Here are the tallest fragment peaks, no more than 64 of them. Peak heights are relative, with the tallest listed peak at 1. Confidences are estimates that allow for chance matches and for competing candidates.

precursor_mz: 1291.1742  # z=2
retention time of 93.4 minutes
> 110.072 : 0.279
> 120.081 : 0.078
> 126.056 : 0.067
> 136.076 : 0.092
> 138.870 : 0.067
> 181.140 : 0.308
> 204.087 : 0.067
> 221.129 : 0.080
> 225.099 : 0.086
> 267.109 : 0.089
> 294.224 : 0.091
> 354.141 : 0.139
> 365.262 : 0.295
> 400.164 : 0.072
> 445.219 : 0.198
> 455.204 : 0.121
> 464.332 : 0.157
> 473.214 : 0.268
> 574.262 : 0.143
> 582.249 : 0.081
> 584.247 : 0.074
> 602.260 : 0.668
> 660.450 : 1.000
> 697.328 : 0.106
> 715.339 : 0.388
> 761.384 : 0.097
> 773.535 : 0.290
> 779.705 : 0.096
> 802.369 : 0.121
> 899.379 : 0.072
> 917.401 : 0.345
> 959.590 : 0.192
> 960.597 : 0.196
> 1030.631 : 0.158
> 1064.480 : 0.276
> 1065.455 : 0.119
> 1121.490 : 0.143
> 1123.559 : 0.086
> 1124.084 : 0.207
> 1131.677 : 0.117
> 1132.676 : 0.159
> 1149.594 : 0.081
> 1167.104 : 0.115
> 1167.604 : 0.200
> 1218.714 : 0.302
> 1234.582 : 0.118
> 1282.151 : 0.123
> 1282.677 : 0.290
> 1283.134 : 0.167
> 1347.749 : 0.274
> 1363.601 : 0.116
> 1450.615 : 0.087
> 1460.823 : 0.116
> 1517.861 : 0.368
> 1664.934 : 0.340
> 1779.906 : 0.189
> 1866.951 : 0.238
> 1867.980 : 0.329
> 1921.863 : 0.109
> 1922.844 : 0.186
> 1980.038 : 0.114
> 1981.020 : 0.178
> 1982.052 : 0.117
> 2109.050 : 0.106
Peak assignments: 660.450 y6 | 602.260 b5 | 715.339 b6 | 1517.861 y15 | 917.401 b8 | 1664.934 y16 | 181.140 y1 | 1218.714 y12 | 365.262 y3 | 773.535 y7 | 1282.677 parent-17^2+ | 110.072 imm H | 1064.480 b9 | 1347.749 y13 | 473.214 b4 | 1167.604 y22^2+ isotope | 445.219 a4 | 960.597 y9 isotope | 959.590 y9 | 1132.676 y11 isotope | 1030.631 y10 | 464.332 y4 | 1121.490 b10 | 574.262 a5 | 354.141 SHE internal | 1282.151 parent-18^2+ | 455.204 b4-18 | 802.369 b7 | 1234.582 b11 | 1131.677 y11 | 1363.601 b12 | 1460.823 y14 | 1167.104 y22^2+ | 1980.038 y19 | 1921.863 b18 | 697.328 b6-18 | 294.224 y2 | 267.109 HE internal | 225.099 SH internal | 221.129 a2 | 120.081 imm F | 584.247 b5-18 | 899.379 b8-18
Top candidate: TFSHELSDFGLESTAGEIPVVAIR[Label:13C(6)] (firm)
PTMs: a heavy SILAC label on R24
Precursor mass error: +6.6 ppm
Source protein: Protein disulfide-isomerase A3 (PDIA3, P30101)
Residues: 306-329
Protein's organism: Homo sapiens
Measured neutral mass: 2580.334 Da
Order taken from the database: T1-F2, S3-H4, G16-E17, P19-V20

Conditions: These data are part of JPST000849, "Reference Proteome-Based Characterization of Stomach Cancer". The sample comes from Homo sapiens. Recorded for this sample: strain: SNU-16; material: cells; health: stomach cancer; fraction: fraction 6. Proteins were subjected to digestion with trypsin. Instrument used: Q Exactive. Fragmentation used: HCD.